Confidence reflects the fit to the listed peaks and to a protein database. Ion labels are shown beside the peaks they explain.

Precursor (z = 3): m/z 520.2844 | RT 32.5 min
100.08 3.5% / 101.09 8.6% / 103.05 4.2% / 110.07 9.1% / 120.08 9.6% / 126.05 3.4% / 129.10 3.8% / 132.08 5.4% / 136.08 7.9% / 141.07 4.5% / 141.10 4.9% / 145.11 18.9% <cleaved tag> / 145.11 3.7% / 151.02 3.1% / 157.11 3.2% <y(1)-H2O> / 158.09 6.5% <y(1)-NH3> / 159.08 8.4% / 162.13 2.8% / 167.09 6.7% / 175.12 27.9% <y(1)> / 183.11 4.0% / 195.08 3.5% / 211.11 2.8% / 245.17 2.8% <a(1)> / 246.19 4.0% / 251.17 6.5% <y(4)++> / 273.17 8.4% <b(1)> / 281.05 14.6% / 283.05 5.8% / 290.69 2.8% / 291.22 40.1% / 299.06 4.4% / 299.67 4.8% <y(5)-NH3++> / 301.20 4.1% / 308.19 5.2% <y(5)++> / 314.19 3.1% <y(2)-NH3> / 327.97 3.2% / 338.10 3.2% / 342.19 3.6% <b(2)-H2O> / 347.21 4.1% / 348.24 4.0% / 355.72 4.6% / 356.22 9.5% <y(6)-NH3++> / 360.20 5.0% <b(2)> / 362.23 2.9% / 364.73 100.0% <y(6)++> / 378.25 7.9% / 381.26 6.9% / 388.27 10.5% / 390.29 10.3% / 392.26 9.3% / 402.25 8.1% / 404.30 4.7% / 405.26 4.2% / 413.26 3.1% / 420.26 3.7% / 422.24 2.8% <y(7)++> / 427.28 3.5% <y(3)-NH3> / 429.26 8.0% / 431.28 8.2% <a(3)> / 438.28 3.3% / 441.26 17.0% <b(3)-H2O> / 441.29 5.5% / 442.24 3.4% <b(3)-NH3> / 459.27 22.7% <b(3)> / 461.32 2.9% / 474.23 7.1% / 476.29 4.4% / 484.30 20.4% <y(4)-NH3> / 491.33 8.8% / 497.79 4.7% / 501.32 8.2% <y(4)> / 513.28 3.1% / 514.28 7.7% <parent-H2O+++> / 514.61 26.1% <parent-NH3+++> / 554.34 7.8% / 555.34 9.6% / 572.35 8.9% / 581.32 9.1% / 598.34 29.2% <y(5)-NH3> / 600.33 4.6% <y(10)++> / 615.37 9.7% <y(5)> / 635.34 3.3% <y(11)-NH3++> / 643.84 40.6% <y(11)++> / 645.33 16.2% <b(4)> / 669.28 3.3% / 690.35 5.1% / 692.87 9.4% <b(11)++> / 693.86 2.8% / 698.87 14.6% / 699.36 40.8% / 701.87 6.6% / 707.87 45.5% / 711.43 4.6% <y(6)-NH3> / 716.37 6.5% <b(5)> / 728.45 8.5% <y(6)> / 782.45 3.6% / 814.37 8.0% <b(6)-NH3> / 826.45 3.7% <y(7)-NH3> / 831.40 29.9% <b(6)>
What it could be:
1. (itraq4)-QSVE(cam)ADINGLRR [0.90]
Error: -2.0 ppm
Matched intensity: 51%
Neutral mass: 1557.831 Da
Residues whose order the peaks leave open: G9-R11

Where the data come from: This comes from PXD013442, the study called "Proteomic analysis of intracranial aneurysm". The sample analysed here came from Homo sapiens. Sample details: material: brain vessel tissue; groups in itraq mix: control and three intracranial aneurysm subgroups (pooled). Protease used: trypsin. The mass spectrometer used was LTQ Orbitrap, with HCD as the fragmentation method.